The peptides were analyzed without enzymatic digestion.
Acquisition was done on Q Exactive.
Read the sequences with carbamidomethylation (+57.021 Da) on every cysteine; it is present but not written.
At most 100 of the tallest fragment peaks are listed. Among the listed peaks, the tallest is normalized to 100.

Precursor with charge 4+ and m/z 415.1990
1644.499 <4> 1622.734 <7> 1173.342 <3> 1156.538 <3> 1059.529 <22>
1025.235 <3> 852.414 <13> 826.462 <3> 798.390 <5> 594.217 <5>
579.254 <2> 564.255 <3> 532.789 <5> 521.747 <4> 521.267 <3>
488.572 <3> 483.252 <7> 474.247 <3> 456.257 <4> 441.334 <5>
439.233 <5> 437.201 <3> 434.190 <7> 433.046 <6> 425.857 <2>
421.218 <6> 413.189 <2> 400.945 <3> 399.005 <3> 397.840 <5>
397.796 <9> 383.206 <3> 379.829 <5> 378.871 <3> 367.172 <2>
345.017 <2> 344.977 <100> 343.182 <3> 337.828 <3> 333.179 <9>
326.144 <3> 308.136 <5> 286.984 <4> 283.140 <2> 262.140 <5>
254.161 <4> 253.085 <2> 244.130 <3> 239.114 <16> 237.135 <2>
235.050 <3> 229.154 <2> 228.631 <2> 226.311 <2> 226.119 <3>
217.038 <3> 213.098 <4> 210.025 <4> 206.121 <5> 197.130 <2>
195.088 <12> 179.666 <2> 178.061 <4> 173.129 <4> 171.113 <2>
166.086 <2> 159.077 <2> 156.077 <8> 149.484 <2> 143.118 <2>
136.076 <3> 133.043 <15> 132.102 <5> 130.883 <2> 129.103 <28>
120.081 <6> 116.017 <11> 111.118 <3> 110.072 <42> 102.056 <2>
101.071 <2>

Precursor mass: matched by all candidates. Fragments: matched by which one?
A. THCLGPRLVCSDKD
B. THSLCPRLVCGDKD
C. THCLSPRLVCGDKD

It is B, THSLCPRLVCGDKD. b and y ion matches: 2 for A, 10 for B and 8 for C.

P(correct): 99%
Peak identities:
H immonium 110.072
C(cam) immonium 133.043
b2 239.114
y2-H2O 244.130
y2 262.140
b3-H2O 308.136
b3 326.144
b4-H2O 421.218
y4 434.190
b4 439.233
b8-H2O^2 474.247
b8^2 483.252
y9-H2O^2 521.267
y9-NH3^2 521.747
b9^2 532.789
y5 594.217
b7 852.414
y9 1059.529